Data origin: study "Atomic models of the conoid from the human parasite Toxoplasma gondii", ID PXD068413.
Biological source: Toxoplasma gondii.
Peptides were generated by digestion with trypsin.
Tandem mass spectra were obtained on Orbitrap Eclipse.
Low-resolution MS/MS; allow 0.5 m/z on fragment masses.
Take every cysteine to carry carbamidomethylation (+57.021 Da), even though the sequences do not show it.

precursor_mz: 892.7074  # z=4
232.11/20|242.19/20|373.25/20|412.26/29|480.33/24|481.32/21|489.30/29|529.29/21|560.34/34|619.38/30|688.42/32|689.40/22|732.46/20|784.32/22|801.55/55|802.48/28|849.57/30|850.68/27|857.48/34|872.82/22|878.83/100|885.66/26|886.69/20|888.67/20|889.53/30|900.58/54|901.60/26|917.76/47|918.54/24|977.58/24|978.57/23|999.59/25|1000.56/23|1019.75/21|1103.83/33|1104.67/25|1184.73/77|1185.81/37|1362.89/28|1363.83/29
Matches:
1. GALFASVSRPAFASPGFAPSGGLSSSALQQQLTM(ox)GR (prob. 90%)
Molecular formula: C156H247N45O49S | Theoretical neutral mass: 3566.7940 Da | Explained intensity: 29% | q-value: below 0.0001 | Protein match: Corepressor complex CRC230 (CRC230, S8EVD3) | Residues: 1026-1061 | Measured neutral mass: 3566.800 Da
Marked peaks: 232.11 is y2, 480.33 is y4, 849.57 is y7, 977.58 is y8, 489.30 is y8++, 917.76 is y18++, 1103.83 is y22++, 242.19 is b3, 889.53 is b9, 1362.89 is b14, 529.29 is b6-H2O or b11++, 888.67 is precursor-H2O++++, 1363.83 is b14 isotope